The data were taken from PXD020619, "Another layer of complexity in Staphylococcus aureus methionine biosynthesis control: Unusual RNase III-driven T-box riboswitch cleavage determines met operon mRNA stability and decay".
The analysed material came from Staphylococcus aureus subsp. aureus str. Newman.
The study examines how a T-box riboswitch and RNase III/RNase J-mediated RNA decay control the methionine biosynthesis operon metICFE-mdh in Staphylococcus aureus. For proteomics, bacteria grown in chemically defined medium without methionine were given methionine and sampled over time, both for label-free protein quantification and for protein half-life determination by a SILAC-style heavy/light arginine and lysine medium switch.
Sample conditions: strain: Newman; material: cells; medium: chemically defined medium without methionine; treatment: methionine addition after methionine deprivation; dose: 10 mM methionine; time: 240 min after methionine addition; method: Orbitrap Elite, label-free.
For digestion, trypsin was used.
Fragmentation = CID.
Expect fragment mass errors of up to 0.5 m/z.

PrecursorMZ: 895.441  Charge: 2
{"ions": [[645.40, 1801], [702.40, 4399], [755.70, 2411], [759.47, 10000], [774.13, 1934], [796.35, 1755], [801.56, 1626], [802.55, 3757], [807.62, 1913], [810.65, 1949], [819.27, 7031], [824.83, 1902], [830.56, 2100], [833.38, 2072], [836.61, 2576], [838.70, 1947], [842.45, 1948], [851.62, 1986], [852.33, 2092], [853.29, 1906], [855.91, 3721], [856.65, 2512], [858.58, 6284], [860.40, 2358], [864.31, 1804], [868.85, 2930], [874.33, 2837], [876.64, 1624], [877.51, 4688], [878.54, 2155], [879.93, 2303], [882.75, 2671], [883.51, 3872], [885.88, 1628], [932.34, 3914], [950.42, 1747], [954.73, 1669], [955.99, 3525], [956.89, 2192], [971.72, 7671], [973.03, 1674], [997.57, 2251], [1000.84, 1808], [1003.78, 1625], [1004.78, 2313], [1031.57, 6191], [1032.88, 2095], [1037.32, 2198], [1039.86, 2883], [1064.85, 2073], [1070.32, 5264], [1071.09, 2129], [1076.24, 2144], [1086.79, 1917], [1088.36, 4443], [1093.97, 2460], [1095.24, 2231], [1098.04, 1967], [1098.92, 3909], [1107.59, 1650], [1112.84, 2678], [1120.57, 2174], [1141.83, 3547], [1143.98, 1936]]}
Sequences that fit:
  MDC[Carbamidomethyl]EIAVIVGGGNIWR (confidence 0.90)
Modifications: carbamidomethylation on C3
Theoretical neutral mass: 1788.8651 Da
Backbone bonds with an ion: 6 of 15
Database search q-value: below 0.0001
Protein match: Uridylate kinase (pyrH, A6QGF8)
Residues: 45-60
Observed mass: 1788.867 Da
Order not shown by the fragments: M1-I5, A6-V7, G12-R16
Explained peaks:
y5 645.40
y6 702.40
y7 759.47
b7 819.27
y8 858.58
b8 932.34
y9 971.72
b9 1031.57
y11 1141.83